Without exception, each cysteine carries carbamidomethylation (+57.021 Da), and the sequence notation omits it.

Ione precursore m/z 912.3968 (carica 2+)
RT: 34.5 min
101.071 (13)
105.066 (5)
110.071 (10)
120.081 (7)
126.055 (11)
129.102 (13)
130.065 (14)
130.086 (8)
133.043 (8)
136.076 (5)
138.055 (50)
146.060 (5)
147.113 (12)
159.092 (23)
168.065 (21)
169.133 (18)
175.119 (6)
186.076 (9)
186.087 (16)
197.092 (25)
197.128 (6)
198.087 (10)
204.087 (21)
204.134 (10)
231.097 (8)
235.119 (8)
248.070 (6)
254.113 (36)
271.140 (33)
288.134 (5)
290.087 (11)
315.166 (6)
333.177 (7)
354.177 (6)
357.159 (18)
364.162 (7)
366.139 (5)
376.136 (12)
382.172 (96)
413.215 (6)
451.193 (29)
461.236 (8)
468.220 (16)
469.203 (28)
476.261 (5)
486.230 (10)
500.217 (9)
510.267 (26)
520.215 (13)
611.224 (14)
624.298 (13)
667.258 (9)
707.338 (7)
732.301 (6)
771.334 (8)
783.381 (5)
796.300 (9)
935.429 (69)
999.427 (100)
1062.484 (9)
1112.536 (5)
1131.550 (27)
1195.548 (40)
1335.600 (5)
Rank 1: VD[Dehydrated]GQSCPVPMM[Oxidation]YQEGK (85%)
Formula: C76H118N20O26S3 | Calculated monoisotopic mass: 1822.7688 Da | Explained intensity: 67% | Bond coverage: 12 of 15 | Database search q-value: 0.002 | Source protein: Antithrombin-III (Serpinc1, P32261) | Residues: 275-290 | Species: Mus musculus | Residues the ladder does not order: V1-D2, P7-V8, P9-M10
Annotation: 147.113 is y1, 204.134 is y2, 333.177 is y3, 461.236 is y4, 624.298 is y5, 771.334 is y6, 999.427 is y8, 500.217 is y8 2+, 1195.548 is y10, 197.092 is b2, 254.113 is b3, 382.172 is b4, 469.203 is b5, 129.102 is y1-H2O, 130.086 is y1-NH3, 315.166 is y3-H2O, 707.338 is y6-CH4SO, 935.429 is y8-CH4SO, 468.220 is y8-CH4SO 2+, 1131.550 is y10-CH4SO, 364.162 is b4-H2O, 451.193 is b5-H2O, 611.224 is b6-H2O, 354.177 is a4, 169.133 is int. PV-CO, 186.087 is int. GQ, 197.128 is int. PV, 248.070 is int. SC, 357.159 is int. CPV, 376.136 is int. PMM[Oxidation], 667.258 is int. PMM[Oxidation]YQ, 796.300 is int. PMM[Oxidation]YQE, 101.071 is Imm-Q, 133.043 is Imm-C(cam), 136.076 is Imm-Y

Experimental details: Sample source (organism): Mus musculus. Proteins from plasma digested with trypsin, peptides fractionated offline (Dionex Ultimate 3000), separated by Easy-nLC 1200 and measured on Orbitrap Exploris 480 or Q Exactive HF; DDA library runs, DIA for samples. Sample conditions: material: blood plasma. Enzyme used for proteolysis: trypsin. Fragmentation | HCD.